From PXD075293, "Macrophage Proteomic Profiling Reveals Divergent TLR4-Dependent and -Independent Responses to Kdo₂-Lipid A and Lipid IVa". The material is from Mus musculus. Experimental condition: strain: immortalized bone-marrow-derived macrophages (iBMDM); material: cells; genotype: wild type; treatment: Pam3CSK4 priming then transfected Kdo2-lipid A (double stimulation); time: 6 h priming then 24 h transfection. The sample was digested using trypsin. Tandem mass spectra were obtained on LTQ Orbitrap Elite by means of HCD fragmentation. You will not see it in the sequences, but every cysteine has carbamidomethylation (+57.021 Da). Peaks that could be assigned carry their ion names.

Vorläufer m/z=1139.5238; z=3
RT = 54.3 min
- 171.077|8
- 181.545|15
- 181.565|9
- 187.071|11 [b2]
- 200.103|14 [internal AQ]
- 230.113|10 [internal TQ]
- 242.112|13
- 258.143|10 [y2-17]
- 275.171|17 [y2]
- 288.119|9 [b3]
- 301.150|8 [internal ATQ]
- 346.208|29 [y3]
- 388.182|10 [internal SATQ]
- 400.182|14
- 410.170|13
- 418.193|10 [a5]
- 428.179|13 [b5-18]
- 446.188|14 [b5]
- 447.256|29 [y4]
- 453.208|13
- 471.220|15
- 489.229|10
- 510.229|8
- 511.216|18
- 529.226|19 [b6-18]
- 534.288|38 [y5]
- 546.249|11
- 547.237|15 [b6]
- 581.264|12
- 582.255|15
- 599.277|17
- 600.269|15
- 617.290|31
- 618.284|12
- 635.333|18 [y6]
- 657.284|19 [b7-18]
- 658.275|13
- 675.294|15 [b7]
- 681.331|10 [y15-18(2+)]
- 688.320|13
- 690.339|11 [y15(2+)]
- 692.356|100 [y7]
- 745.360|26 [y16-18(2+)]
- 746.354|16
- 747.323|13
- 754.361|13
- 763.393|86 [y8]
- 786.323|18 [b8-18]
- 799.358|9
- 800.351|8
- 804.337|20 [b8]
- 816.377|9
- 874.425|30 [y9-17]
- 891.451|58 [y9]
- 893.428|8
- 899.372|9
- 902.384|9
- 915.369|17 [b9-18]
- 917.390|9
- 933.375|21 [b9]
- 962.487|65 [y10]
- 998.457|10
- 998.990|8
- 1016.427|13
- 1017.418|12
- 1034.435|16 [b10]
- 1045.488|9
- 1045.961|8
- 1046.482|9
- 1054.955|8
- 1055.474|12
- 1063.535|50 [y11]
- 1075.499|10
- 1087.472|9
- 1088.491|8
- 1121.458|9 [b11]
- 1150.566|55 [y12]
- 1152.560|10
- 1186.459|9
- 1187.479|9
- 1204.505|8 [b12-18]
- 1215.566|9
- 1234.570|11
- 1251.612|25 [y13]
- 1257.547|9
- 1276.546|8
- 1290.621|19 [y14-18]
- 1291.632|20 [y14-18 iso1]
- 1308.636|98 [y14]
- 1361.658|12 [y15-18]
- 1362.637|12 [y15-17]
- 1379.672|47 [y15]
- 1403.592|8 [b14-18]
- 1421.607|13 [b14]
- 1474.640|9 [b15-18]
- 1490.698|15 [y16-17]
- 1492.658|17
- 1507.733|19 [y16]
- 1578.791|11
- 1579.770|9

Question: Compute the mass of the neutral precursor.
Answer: Take the m/z, subtract 1.00728, multiply what remains by 3, and you get 3415.550 Da.

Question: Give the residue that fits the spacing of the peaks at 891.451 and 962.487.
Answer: Observed 71.036, residue mass 71.037, matched to alanine (A).

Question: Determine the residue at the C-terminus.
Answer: Lysine [K].

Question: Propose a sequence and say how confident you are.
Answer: GETSATQEETSTAQAGTSTAQAGTSTAQAGTSTAQK (confidence 99%)

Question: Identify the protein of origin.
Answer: Interferon-activable protein 211 (Ifi211, P0DOV1), residues 120 to 155.